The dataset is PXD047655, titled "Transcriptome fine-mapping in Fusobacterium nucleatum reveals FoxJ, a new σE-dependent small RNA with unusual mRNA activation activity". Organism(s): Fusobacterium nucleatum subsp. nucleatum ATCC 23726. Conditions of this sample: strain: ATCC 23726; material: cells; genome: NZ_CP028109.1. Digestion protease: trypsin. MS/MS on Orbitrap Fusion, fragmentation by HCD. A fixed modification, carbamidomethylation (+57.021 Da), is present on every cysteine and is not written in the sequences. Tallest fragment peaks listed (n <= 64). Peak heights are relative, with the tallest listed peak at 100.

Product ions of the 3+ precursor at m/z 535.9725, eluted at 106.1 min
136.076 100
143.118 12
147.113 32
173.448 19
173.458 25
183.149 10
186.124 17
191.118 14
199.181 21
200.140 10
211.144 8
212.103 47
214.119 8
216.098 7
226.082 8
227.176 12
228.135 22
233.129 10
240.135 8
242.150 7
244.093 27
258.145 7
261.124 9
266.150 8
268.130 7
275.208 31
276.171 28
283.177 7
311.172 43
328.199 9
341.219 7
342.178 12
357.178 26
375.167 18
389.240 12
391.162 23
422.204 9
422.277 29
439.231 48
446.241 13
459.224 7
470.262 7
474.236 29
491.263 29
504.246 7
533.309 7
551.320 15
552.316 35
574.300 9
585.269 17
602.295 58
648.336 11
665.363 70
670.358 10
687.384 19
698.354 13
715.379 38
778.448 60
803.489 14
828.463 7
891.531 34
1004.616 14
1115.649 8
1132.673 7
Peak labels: 147.113: y1 +K, 275.208: y2 +K, 422.277: y3 +F, 551.320: y4 +E, 665.363: y5 +N, 778.448: y6 +I, 891.531: y7 +L, 1004.616: y8 +I, 1132.673: y9 +Q, 261.124: b2 +YP, 375.167: b3 +N, 474.236: b4 +V, 602.295: b5 +Q, 715.379: b6 +I, 828.463: b7 +L, 533.309: y4-H2O, 648.336: y5-NH3, 1115.649: y9-NH3, 585.269: b5-NH3, 698.354: b6-NH3, 233.129: a2, 446.241: a4, 574.300: a5, 687.384: a6, 186.124: internal-NV-CO, 199.181: internal-IL-CO, 200.140: internal-VQ-CO, 212.103: internal-PN, 214.119: internal-NV, 216.098: internal-NE-CO, 226.082: internal-NE-H2O, 227.176: internal-IL, 228.135: internal-VQ, 242.150: internal-QI, 244.093: internal-NE, 276.171: internal-FK, 311.172: internal-PNV, 341.219: internal-VQI, 342.178: internal-NVQ, 357.178: internal-INE, 391.162: internal-NEF, 439.231: internal-PNVQ, 470.262: internal-LINE, 504.246: internal-INEF, 552.316: internal-PNVQI, 136.076: imm. Y
Match: YPNVQILINEFKK
Match probability: 98%
Precursor mass error: +1.9 ppm
Explained intensity: 83%
Bonds covered: 11 of 12
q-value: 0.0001
Protein: Hydrolase, alpha/beta domain protein (HMPREF0397_0645, D5RBR0)
Species: Fusobacterium nucleatum
Order not shown by the fragments: Y1-P2